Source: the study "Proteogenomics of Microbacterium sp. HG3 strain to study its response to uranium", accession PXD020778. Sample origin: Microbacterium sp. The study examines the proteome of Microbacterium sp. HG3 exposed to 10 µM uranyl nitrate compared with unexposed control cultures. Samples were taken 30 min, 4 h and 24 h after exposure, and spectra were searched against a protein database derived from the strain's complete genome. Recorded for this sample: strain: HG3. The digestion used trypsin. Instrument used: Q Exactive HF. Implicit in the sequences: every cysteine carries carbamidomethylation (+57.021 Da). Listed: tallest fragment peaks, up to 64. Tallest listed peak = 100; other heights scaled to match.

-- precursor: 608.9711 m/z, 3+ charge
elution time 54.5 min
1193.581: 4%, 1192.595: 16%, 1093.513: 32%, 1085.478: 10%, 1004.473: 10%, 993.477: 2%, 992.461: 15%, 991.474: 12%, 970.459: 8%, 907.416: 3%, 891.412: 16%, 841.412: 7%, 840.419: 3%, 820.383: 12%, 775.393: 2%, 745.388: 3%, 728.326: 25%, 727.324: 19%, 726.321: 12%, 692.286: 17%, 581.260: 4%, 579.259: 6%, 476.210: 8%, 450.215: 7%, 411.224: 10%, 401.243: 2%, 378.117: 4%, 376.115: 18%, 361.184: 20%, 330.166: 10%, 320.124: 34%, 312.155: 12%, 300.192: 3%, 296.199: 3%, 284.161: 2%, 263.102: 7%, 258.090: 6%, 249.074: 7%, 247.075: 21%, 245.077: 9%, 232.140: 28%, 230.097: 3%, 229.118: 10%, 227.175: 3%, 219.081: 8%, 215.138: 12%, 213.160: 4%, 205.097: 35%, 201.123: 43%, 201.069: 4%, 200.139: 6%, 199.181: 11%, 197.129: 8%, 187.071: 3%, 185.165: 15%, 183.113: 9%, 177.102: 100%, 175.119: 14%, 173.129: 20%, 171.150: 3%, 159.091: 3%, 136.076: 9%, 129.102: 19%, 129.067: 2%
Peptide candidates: {"GFDITVVTTAKTDDEGR": "99%"}
Chemical formula: C77H125N21O30; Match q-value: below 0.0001; Protein match: 50S ribosomal protein L5 (rplE, A0ACD4B3S2); Protein positions: 163-179; Observed mass: 1823.891 Da
Marked peaks: 173.129: TV-CO internal, 175.119: y1, 177.102: a2, 183.113: TV-H2O internal, 187.071: EG internal, 197.129: IT-H2O internal, 200.139: AK internal, 201.123: TV internal, 205.097: b2, 215.138: IT internal, 229.118: DI internal, 230.097: y4-NH3++, 232.140: y2, 245.077: DE internal, 263.102: FD internal, 300.192: TVV internal, 312.155: DIT-H2O internal, 320.124: b3, 330.166: DIT internal, 361.184: y3, 401.243: TVVT internal, 476.210: y4, 692.286: y6, 820.383: y7, 891.412: y8, 992.461: y9, 1093.513: y10
Apparently also in the isolation window: MDEIFEGSMR/2 at m/z 607.76, with 247.075: b2, 376.115: b3, 450.215: y4, 579.259: y5, 726.321: y6